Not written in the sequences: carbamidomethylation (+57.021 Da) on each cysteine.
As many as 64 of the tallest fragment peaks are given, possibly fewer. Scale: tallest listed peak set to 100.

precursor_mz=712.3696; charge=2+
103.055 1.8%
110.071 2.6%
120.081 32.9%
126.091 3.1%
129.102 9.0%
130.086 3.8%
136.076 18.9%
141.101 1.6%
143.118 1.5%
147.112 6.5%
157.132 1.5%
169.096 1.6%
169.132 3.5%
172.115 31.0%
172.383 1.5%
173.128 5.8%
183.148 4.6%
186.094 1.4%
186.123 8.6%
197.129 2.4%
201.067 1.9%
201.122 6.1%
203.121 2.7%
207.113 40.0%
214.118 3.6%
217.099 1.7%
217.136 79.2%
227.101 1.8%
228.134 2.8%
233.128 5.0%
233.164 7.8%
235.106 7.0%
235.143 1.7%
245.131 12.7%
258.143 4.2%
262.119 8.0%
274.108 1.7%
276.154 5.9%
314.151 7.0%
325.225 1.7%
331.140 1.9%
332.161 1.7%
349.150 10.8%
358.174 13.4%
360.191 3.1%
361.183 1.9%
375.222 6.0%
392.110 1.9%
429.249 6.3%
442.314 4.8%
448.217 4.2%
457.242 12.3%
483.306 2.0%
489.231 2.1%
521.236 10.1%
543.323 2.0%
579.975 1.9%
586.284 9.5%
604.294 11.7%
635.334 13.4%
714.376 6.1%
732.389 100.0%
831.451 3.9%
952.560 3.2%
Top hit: MISFNVPPYVEK (secure)
Modifications: none | Calculated monoisotopic mass: 1422.7217 Da | Error: +2.1 ppm | Matched intensity: 78% | Bond coverage: 8 of 11 | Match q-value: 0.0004 | Protein: TDP-4-keto-6-deoxy-D-glucose transaminase (HMPREF9195_00279, A0AA87NRI5) | Order not shown by the fragments: M1-I2, F4-N5, P8-Y9
Fragment ions: 147.112 y1; 276.154 y2; 375.222 y3; 635.334 y5; 732.389 y6; 831.451 y7; 245.131 b2; 332.161 b3; 129.102 y1-H2O; 130.086 y1-NH3; 258.143 y2-H2O; 714.376 y6-H2O; 314.151 b3-H2O; 217.136 a2; 169.132 internal VP-CO; 173.128 internal IS-CO; 186.123 internal NV-CO; 197.129 internal VP; 201.122 internal IS; 207.113 internal SF-CO; 214.118 internal NV; 235.106 internal SF; 262.119 internal FN; 331.140 internal SFN-H2O; 349.150 internal SFN; 358.174 internal PPY; 360.191 internal PYV; 361.183 internal FNV; 448.217 internal SFNV; 457.242 internal VPPY; 489.231 internal PYVE; 586.284 internal PPYVE; 120.081 immonium F; 136.076 immonium Y

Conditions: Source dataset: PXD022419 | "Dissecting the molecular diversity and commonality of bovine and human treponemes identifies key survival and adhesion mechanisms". Protease for the digest: trypsin. The instrument used was Q Exactive.